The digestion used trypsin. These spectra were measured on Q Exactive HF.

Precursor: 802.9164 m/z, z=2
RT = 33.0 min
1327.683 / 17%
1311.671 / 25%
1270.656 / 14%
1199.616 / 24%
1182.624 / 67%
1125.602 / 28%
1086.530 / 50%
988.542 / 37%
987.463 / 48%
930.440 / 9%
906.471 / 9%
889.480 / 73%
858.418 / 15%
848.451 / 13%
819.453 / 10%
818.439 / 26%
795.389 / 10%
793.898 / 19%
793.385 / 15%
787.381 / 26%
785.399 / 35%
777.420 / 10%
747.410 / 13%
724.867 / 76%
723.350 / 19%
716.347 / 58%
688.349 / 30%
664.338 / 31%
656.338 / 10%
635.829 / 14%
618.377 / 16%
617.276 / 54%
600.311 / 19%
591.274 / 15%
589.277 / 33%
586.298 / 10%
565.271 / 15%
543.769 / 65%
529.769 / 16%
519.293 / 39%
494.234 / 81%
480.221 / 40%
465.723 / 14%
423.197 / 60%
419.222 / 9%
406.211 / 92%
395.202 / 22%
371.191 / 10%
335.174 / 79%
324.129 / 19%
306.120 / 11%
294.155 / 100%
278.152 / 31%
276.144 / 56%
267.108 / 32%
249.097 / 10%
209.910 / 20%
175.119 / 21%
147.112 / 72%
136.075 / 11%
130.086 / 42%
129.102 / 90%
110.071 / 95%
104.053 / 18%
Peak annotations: y1 +K = 147.112; y2 +M = 278.152; y3 +G = 335.174; y4 +A = 406.211; y5 +I = 519.293; y7 +EV = 747.410; y8 +A = 818.439; y9 +A = 889.480; y10 +V = 988.542; y11 +H = 1125.602; y12 +G = 1182.624; y13 +E = 1311.671; y13²⁺ = 656.338; y14²⁺ +H = 724.867; b3 +GVH = 294.155; b4 +E = 423.197; b5 +G = 480.221; b6 +H = 617.276; b7 +V = 716.347; b8 +A = 787.381; b9 +A = 858.418; b10 +E = 987.463; b10²⁺ = 494.234; b11 +V = 1086.530; b11²⁺ = 543.769; b12 +I = 1199.616; b12²⁺ = 600.311; b13 +A = 1270.656; b13²⁺ = 635.829; b14 +G = 1327.683; b14²⁺ = 664.338; y1-NH3 = 130.086; b3-H2O = 276.144; a2 = 129.102; a4 = 395.202; a7 = 688.349; parent-H2O²⁺ = 793.898; int(HE-H2O) = 249.097; int(HE) = 267.108; int(HEG-H2O) = 306.120; int(HEG) = 324.129; int(VAAE) = 371.191; immonium M = 104.053; immonium H = 110.071
Possible peptides:
1) GVHEGHVAAEVIAGMK (very strong)
Mass error: +2.6 ppm | Intensity explained: 85% | Backbone bonds with an ion: 14 of 15 | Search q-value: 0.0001 | Precursor neutral mass: 1603.818 Da | Residues the ladder does not order: G1-V2